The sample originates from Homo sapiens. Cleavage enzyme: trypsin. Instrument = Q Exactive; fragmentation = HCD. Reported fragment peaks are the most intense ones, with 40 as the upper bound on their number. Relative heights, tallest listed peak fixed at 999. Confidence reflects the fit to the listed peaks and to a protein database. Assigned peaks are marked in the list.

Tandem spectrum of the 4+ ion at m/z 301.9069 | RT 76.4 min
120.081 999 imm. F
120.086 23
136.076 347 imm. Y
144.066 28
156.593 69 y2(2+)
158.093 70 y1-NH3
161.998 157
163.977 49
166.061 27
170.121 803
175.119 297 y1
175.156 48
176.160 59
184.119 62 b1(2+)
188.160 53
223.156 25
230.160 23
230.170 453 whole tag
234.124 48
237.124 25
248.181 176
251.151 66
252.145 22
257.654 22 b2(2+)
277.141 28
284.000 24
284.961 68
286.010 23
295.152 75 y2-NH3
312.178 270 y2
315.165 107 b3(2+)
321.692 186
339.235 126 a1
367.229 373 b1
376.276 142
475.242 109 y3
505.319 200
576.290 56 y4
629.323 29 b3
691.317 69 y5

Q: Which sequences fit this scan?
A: [TMT6plex]-HFDTYHR - 99%

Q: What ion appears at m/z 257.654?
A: Identity of m/z 257.654: b2(2+) - the first 2 residues (HF), charge 2+.

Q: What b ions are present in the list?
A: b1, b2 and b3.

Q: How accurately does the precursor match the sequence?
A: The calculated m/z is 301.9070, so the error is -0.2 ppm.

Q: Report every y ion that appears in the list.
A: y1, y2, y3, y4 and y5.